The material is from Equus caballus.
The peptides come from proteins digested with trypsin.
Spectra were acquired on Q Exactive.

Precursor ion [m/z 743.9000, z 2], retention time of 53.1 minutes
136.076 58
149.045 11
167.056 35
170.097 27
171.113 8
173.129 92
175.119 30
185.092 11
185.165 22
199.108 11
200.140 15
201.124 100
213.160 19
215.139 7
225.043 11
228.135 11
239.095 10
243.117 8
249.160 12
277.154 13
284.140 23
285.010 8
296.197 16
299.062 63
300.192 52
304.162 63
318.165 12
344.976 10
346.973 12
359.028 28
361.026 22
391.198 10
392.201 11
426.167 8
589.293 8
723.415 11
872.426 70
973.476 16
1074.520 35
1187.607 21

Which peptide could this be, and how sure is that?
SIVLTTPWIGDER (confident, 99%)

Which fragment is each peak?
| m/z | ion |
|---|---|
| 175.119 | y1 |
| 304.162 | y2 |
| 589.293 | y5 |
| 872.426 | y7 |
| 973.476 | y8 |
| 1074.520 | y9 |
| 1187.607 | y10 |
| 201.124 | b2 |
| 300.192 | b3 |
| 173.129 | a2 |
| 171.113 | int IG |
| 185.165 | int IV-CO |
| 199.108 | int TP |
| 213.160 | int IV |
| 215.139 | int LT |
| 284.140 | int PW |

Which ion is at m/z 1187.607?
That's y10 at m/z 1187.607, in other words the last 10 residues (LTTPWIGDER), charge 1+.

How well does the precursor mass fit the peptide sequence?
+1.8 ppm, based on a calculated m/z of 743.8986.

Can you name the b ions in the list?
b2 and b3.

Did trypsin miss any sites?
Zero missed sites.